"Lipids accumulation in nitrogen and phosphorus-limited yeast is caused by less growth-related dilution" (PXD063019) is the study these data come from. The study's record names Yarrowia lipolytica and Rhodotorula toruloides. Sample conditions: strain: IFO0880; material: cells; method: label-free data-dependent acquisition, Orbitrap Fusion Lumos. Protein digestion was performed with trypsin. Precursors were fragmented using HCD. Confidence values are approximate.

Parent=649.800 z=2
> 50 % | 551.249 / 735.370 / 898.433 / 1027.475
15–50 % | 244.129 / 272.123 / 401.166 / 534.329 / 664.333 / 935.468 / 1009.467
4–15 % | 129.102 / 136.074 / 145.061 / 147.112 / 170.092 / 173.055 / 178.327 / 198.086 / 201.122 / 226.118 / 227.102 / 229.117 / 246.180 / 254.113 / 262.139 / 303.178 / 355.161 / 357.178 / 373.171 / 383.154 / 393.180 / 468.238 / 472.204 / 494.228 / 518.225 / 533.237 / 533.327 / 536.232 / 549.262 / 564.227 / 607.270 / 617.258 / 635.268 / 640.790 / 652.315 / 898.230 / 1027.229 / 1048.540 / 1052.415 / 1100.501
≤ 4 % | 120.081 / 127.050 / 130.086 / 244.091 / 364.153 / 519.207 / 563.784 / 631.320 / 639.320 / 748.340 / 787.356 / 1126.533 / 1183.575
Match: N[+0.9840]GVEYALGTMDK
Confidence: firm
Could also be: none close
Molecular formula: C55H87N13O21S
Monoisotopic mass: 1297.5860 Da
Intensity explained: 77%
Cleavages seen: 11 of 11
Order not fixed by the main ion series: none
Labelled peaks: 147.112 y_1 | 262.139 y_2 | 393.180 y_3 | 494.228 y_4 | 551.249 y_5 | 664.333 y_6 | 735.370 y_7 | 898.433 y_8 | 1027.475 y_9 | 1126.533 y_10 | 563.784 y_10(2+) | 1183.575 y_11 | 173.055 b_2 | 272.123 b_3 | 401.166 b_4 | 564.227 b_5 | 635.268 b_6 | 748.340 b_7 | 129.102 y_1-18 | 130.086 y_1-17 | 533.237 y_5-18 | 1009.467 y_9-18 | 254.113 b_3-18 | 383.154 b_4-18 | 617.258 b_6-18 | 787.356 b_8-18 | 145.061 a_2 | 244.129 a_3 | 373.171 a_4 | 536.232 a_5 | 607.270 a_6 | 640.790 precursor-18(2+) | 201.122 VE-28 internal | 229.117 VE internal | 364.153 EYA internal | 136.074 immonium Y